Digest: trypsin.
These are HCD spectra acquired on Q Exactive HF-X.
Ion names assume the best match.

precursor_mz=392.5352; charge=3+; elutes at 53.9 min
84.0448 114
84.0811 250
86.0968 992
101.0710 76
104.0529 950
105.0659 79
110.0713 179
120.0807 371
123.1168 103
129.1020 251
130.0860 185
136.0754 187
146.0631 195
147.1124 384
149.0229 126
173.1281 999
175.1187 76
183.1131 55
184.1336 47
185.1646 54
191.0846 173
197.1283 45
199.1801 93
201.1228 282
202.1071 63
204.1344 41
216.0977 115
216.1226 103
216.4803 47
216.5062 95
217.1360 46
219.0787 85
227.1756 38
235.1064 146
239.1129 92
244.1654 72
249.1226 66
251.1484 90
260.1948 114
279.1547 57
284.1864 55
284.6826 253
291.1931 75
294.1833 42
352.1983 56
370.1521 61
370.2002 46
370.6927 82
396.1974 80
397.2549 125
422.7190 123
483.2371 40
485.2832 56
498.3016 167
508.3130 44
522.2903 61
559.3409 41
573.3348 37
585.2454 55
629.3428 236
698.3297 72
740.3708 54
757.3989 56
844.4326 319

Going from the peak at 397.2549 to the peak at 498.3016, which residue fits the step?
The observed gap, 101.0467, agrees with the residue mass of threonine (T), 101.0477.

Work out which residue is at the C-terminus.
The residue is lysine (K).

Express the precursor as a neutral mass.
Result 1174.584 Da; calc: (m/z − 1.00728) × 3.

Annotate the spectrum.
y1 +K 147.11, y2 +L 260.19, y3 +H 397.25, y4 +T 498.30, y5 +M 629.34, y6 +Q 757.40, y7 +S 844.43, y7^2+ 422.72, b2 +MS 219.08, y1-H2O 129.10, y1-NH3 130.09, y6-NH3 740.37, y6-H2O^2+ 370.20, y6-NH3^2+ 370.69, a2 191.08, internal-SL-CO 173.13, internal-SL-H2O 183.11, internal-SL 201.12, internal-SQ 216.10, internal-TH 239.11, internal-HL 251.15, internal-THL 352.20, internal-MTH 370.15, internal-MTHL 483.24, imm. Q-NH3 84.04, imm. K-NH3 84.08, imm. L/I 86.10, imm. Q 101.07, imm. M 104.05, imm. H 110.07

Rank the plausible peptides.
MSLSQMTHLK
Probability correct: 0.99
Competing matches: nothing close